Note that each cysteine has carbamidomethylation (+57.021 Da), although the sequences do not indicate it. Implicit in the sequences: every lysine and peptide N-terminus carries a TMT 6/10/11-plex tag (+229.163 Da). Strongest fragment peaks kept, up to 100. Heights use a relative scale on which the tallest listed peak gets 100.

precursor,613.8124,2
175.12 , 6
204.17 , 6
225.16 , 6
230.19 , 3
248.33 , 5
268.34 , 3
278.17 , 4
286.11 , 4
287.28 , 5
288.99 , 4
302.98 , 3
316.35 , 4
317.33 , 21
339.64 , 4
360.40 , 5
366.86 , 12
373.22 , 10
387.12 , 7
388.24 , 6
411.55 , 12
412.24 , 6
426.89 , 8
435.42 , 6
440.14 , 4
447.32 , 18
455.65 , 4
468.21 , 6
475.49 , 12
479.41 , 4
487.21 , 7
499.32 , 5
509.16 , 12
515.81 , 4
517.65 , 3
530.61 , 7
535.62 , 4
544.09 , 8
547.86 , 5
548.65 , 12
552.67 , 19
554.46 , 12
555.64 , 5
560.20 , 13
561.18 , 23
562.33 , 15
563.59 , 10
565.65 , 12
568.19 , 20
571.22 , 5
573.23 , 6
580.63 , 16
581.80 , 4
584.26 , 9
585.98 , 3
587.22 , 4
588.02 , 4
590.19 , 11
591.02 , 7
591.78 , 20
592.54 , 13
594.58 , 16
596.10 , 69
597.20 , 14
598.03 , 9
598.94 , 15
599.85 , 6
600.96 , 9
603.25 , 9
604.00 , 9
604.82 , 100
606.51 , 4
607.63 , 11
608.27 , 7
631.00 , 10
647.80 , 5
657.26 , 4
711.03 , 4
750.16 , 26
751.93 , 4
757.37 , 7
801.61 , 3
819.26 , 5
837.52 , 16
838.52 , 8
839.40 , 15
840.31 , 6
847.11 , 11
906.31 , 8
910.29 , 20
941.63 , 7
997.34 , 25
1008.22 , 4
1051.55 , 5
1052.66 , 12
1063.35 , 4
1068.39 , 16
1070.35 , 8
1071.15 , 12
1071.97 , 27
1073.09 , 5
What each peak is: 175.12 y1 +R; 839.40 y8; 910.29 y9 +A; 317.33 b1 +S; 475.49 b3 +AS; 837.52 b7; 1052.66 b9 +SQ; 373.22 y3-NH3; 560.20 y5-H2O; 360.40 a2; 447.32 a3; 604.82 precursor-H2O++; 838.52 b7 isotope; 840.31 y8 isotope
Proposed sequence: SASSSTSSQR
P(correct): 0.99
PTMs: only the fixed ones
Precursor error: +0.1 ppm
Protein: Oxysterol-binding protein-related protein 6 (Osbpl6, Q8BXR9)
Taxon: Mus musculus
Order not shown by the fragments: S4-S7, S8-Q9

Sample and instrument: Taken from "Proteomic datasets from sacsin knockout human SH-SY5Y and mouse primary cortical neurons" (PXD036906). The material is from Mus musculus. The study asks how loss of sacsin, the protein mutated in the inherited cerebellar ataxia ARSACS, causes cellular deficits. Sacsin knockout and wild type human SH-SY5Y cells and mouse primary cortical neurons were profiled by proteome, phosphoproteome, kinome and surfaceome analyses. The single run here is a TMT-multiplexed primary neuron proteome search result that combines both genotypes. Proteins were proteolysed with trypsin. The data were collected using CID fragmentation. Low-resolution MS/MS; allow 0.5 m/z on fragment masses.